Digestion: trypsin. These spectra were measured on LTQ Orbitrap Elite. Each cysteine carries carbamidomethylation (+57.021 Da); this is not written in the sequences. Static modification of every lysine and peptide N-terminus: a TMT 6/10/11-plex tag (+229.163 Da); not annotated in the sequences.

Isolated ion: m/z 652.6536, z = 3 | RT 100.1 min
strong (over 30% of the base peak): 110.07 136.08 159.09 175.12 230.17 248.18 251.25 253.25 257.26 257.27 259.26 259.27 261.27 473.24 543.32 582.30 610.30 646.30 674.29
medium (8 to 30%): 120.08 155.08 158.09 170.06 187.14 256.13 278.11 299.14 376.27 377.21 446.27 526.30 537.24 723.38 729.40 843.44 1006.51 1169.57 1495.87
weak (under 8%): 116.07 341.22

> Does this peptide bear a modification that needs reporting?
Yes, report oxidation on M1.

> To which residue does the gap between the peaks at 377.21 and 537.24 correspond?
The gap is 160.03, which matches cysteine (C) with carbamidomethylation, residue mass 160.03.

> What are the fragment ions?
immonium H at 110.07; immonium Y at 136.08; PG internal at 155.08; y1-NH3 at 158.09; immonium W at 159.09; y1 at 175.12; intact tag at 230.17; PGT internal at 256.13; YN internal at 278.11; b1 at 377.21; y4 at 446.27; b2-CH4SO at 473.24; y5-NH3 at 526.30; b2 at 537.24; y5 at 543.32; b3-CH4SO at 610.30; a3 at 646.30; b3 at 674.29; b4-CH4SO at 723.38; y6 at 729.40; y7 at 843.44; y8 at 1006.51; y9 at 1169.57

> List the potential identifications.
M[+15.9949]CHLYYNWPGTIR - 0.99